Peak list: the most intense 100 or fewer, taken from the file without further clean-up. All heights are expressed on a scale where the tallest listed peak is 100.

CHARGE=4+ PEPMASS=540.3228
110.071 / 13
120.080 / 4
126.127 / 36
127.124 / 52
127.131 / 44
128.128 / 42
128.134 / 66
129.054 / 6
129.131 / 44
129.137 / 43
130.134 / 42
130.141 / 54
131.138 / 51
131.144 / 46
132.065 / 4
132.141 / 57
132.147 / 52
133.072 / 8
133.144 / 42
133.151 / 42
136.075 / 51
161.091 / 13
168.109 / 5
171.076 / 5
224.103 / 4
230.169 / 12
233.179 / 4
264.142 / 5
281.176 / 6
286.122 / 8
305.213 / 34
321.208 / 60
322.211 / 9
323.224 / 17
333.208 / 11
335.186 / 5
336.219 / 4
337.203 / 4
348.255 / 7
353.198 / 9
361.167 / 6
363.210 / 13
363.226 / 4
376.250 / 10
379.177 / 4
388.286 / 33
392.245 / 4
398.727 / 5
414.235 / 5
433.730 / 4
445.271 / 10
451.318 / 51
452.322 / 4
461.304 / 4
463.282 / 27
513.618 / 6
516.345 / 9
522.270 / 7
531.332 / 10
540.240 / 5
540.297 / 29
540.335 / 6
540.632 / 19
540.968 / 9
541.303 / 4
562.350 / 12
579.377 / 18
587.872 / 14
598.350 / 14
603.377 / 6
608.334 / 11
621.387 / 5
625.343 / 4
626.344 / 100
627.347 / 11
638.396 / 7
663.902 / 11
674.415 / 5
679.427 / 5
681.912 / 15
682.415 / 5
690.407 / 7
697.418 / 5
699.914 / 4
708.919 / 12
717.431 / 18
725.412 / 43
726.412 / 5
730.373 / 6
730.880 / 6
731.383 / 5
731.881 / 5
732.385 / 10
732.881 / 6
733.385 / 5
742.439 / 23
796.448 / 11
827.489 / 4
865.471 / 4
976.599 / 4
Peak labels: y1 at 451.318, y2 at 579.377, y3 at 742.439, y4(2+) at 587.872, y5(2+) at 638.396, y6(2+) at 681.912, y7(2+) at 717.431, b1 at 376.250, b2 at 463.282, b3 at 626.344, b4 at 725.412, b5 at 796.448, b8(2+) at 708.919, y2-17 at 562.350, y3-17(2+) at 363.210, b2-18 at 445.271, b3-18 at 608.334, b6-18 at 865.471, b8-18(2+) at 699.914, a1 at 348.255, a3 at 598.350, a4 at 697.418, int STK[+304.2071]-18 at 603.377, int STK[+304.2071] at 621.387, Imm-Y at 136.075, cleaved tag at 305.213, reporter ion at 126.127, reporter ion at 127.124, reporter ion at 127.131, reporter ion at 128.128, reporter ion at 128.134, reporter ion at 129.131, reporter ion at 129.137, reporter ion at 130.134, reporter ion at 130.141, reporter ion at 131.138, reporter ion at 131.144, reporter ion at 132.141, reporter ion at 132.147, reporter ion at 133.144, reporter ion at 133.151, y1 isotope at 452.322, b3 isotope at 627.347, y6(2+) isotope at 682.415, b4 isotope at 726.412
Top candidate: [+304.2071]-ASYVASTK[+304.2071]YQK[+304.2071], 0.99
Monoisotopic mass: 2157.2615 Da
Precursor error: +0.3 ppm
Bonds covered: 10 of 10
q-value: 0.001
Observed mass: 2157.262 Da

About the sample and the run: Source organism: Homo sapiens. Proteolysis: trypsin. MS/MS on Orbitrap Exploris 480, fragmentation by HCD.